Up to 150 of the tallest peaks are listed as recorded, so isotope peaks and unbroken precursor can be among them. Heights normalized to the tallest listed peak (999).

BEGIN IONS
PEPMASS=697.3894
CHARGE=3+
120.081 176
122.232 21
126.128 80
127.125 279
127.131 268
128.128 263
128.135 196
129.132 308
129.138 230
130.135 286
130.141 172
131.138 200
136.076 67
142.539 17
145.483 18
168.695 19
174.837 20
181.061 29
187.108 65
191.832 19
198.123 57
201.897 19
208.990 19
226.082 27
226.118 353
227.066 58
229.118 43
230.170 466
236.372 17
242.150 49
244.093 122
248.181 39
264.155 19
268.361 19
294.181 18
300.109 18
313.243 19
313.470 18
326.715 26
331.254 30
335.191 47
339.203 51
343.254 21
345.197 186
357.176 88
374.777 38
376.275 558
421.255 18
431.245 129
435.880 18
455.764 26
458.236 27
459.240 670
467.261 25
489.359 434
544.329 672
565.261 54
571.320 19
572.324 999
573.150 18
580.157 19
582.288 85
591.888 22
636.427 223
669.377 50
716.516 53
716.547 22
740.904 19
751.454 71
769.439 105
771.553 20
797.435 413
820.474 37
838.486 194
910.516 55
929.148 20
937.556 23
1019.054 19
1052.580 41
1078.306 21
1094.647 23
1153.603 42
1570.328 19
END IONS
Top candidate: [TMT6plex]-LGGDPQIQNAVHEIRIT
Estimated confidence: 0.80
Measured neutral mass: 2089.146 Da
Ions assigned: 1052.58 y9 | 343.25 b1 +[TMT6plex]-L | 572.32 b4 +GGD | 669.38 b5 +P | 797.44 b6 +Q | 910.52 b7 +I | 544.33 a4 | 769.44 a6 | 339.20 int. PQI | 467.26 int. PQIQ | 230.17 intact tag | 126.13 reporter | 127.13 reporter | 127.13 reporter | 128.13 reporter | 128.14 reporter | 129.13 reporter | 129.14 reporter | 130.14 reporter | 130.14 reporter | 131.14 reporter

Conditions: Proteins were subjected to digestion with trypsin. MS/MS acquired on Q Exactive HF. The software merged each recognised isotope cluster into one peak at charge 1.